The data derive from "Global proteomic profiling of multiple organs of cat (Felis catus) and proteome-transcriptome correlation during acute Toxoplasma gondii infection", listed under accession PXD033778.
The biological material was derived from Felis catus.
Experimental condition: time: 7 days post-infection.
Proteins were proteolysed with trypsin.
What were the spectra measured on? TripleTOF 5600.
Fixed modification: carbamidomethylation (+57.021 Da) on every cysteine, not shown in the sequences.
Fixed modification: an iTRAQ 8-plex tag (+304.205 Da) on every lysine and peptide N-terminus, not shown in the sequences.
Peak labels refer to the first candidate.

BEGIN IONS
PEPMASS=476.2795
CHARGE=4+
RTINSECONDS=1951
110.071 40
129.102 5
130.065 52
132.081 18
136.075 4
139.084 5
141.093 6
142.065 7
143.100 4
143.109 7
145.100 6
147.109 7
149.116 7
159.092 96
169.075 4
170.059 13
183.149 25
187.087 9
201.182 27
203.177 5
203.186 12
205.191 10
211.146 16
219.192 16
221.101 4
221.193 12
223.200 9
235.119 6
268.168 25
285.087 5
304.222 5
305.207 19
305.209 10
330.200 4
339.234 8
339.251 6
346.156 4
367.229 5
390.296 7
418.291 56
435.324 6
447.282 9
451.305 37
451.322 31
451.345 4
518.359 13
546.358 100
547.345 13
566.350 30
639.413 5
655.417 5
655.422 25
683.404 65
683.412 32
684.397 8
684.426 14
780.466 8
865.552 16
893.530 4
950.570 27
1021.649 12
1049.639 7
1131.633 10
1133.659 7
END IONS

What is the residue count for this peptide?
Number of residues: 11.

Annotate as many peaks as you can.
451.322 → y1
566.350 → y2
418.291 → b1
546.358 → b2
683.412 → b3
780.466 → b4
447.282 → b5^2+
950.570 → b6
1049.639 → b7
1133.659 → b8-NH3
390.296 → a1
518.359 → a2
655.417 → a3
1021.649 → a7
183.149 → internal PL-CO
211.146 → internal PL
235.119 → internal HP
268.168 → internal PLG
110.071 → immonium H
159.092 → immonium W
305.209 → intact tag

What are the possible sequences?
LQHPLGVTWDK [99%]

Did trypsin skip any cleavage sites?
Count: 0.

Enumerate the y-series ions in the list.
y1 and y2.

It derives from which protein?
Thioredoxin domain-containing protein (NHLRC2, A0ABI7W2P1), residues 474 to 484.

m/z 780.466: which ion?
m/z 780.466 is assigned as b4, that is, the first 4 residues (LQHP), charge 1+.